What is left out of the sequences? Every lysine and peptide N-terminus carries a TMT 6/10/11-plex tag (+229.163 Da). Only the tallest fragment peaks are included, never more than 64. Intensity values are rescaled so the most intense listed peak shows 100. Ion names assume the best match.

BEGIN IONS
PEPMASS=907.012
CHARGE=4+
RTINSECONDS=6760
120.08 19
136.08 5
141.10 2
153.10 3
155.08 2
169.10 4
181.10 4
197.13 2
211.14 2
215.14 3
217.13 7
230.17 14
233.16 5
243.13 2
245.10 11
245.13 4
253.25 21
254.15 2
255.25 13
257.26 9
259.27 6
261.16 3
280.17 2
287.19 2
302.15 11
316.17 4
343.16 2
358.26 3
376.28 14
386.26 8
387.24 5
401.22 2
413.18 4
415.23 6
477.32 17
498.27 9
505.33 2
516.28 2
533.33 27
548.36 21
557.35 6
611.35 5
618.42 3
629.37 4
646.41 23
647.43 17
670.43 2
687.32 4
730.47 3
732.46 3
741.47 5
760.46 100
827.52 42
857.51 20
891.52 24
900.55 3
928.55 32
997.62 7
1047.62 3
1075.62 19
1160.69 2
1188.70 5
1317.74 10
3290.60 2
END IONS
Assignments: 376.28 y1+, 477.32 y2+, 548.36 y3+, 647.43 y4+, 891.52 y6+, 287.19 b1+, 386.26 b2+, 533.33 b3+, 646.41 b4+, 760.46 b5+, 857.51 b6+, 928.55 b7+, 1075.62 b8+, 1188.70 b9+, 1317.74 b10+, 730.47 y5-CH4SO+, 827.52 y6-CH4SO+, 997.62 y8-CH4SO+, 1160.69 y9-CH4SO+, 358.26 a2+, 505.33 a3+, 618.42 a4+, 732.46 a5+, 900.55 a7+, 1047.62 a8+, 141.10 internal PA-CO, 169.10 internal PA, 197.13 internal LT-H2O, 211.14 internal LP, 215.14 internal LT, 217.13 internal PF-CO, 233.16 internal FI-CO, 243.13 internal IE, 245.10 internal PM(ox), 245.13 internal PF, 261.16 internal FI, 302.15 internal PFG, 316.17 internal PAF, 343.16 internal EAAA, 415.23 internal PFGL, 516.28 internal PFGLT, 629.37 internal PFGLTL, 120.08 imm. F, 136.08 imm. Y, 230.17 intact tag
ID: GVFINPAFIEPFGLTLIEAAAYGLPM(ox)VATK
Match probability: 0.99
Modified residues: oxidation on M26; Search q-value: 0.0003; Protein match: Sucrose-phosphate synthase (KIW84_041248, A0A9D4X7K4); Location: 576-605; Taxon: Pisum sativum; Observed mass: 3624.019 Da

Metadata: Sample organism: Lathyrus oleraceus subsp. oleraceus. The sample: material: seed protein isolate. The proteins underwent trypsin digestion. The instrument was Q Exactive.